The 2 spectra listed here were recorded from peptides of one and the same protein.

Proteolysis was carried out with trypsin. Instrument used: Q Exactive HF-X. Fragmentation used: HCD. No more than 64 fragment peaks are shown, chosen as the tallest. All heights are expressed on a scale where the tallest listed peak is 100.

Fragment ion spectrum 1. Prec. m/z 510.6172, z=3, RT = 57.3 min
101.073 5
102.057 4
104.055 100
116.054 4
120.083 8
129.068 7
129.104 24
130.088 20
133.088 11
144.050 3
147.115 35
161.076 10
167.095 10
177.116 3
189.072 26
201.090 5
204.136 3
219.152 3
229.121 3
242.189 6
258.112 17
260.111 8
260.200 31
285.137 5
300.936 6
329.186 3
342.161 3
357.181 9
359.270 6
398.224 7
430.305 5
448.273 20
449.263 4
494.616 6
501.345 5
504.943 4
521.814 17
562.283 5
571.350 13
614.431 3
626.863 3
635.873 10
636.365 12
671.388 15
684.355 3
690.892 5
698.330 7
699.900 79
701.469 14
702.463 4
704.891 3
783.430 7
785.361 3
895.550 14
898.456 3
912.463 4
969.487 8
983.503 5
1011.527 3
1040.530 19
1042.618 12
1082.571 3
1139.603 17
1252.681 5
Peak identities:
147.12	y(1)
260.20	y(2)
359.27	y(3)
430.31	y(4)
501.35	y(5)
614.43	y(6)
701.47	y(7)
895.55	y(8)
448.27	y(8) 2+
1042.62	y(9)
521.81	y(9) 2+
571.35	y(10) 2+
635.87	y(11) 2+
671.39	y(12) 2+
699.90	y(13) 2+
189.07	b(2)
260.11	b(3)
129.10	y(1)-H2O
130.09	y(1)-NH3
242.19	y(2)-H2O
626.86	y(11)-H2O 2+
690.89	y(13)-H2O 2+
161.08	a(2)
504.94	prec-NH3 3+
101.07	int. GA-CO
129.07	int. GA
201.09	int. AE
229.12	int. EV
258.11	int. GAE
342.16	int. FH[+57.0215]
357.18	int. GAEV
102.06	imm(E)
104.06	imm(M)
120.08	imm(F)
Candidates, best first:
* MGAEVFH[+57.0215]SLAAVLK 0.90

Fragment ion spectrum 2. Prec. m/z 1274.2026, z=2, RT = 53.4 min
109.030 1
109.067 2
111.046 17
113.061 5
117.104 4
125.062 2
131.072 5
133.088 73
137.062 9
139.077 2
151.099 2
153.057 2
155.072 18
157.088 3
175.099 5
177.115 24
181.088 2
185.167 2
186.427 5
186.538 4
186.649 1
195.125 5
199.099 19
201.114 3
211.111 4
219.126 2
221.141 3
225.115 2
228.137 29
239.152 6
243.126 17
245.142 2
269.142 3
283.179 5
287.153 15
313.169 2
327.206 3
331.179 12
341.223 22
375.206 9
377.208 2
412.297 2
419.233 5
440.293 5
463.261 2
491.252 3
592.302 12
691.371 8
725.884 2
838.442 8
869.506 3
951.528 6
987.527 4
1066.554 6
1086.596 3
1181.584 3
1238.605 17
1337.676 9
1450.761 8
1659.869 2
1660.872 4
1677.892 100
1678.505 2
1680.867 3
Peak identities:
377.21	y(3)
491.25	y(4)
592.30	y(5)
691.37	y(6)
838.44	y(7)
951.53	y(8)
1066.55	y(9)
1181.58	y(10)
1238.61	y(11)
1337.68	y(12)
1450.76	y(13)
725.88	y(13) 2+
1677.89	y(15)
1659.87	y(15)-H2O
1660.87	y(15)-NH3
987.53	y(18)-H2O 2+
341.22	int. VQL
440.29	int. VQLV
Candidates, best first:
* LTEVLGEKVQLVGDDLFVTNTEK 0.99

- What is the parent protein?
  Enolase (eno, A0A2R7ZY60, Carnobacterium divergens).

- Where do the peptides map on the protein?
  MGAEVFHSLAAVLK (181-194), LTEVLGEKVQLVGDDLFVTNTEK (301-323).

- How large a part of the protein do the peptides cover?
  The covered part amounts to 37 of 431 residues (9%).